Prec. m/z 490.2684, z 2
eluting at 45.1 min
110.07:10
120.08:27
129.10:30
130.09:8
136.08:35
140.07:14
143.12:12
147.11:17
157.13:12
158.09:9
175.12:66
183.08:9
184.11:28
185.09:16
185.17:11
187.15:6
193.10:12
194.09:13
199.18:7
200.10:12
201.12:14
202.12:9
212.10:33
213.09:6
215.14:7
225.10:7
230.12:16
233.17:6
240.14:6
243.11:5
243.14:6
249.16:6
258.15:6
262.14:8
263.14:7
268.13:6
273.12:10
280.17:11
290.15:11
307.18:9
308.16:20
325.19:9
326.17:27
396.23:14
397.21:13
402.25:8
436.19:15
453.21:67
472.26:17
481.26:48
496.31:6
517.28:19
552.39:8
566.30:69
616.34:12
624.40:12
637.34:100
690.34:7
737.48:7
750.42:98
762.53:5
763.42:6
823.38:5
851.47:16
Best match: QTLAIYDR
P(correct): 99%
Formula: C43H70N12O14
Monoisotopic mass: 978.5134 Da
Error: +9.0 ppm
Intensity explained: 60%
Bond coverage: 7 of 7
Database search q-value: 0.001
Taxon: Homo sapiens
Precursor neutral mass: 978.522 Da
Order not shown by the fragments: none
Identified fragments: {"y1": 175.12, "y2": 290.15, "y3": 453.21, "y4": 566.30, "y5": 637.34, "y6": 750.42, "y7": 851.47, "b2": 230.12, "y1-NH3": 158.09, "y2-NH3": 273.12, "y3-NH3": 436.19, "b2-H2O": 212.10, "b2-NH3": 213.09, "b3-H2O": 325.19, "b3-NH3": 326.17, "b4-H2O": 396.23, "b4-NH3": 397.21, "a2": 202.12, "precursor-H2O^2": 481.26, "internal TL-CO": 187.15, "internal TL": 215.14, "imm Y": 136.08}

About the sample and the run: Species: Homo sapiens. For digestion, trypsin was used. Mass spectrometer: Orbitrap Fusion Lumos. Fragmentation method: HCD.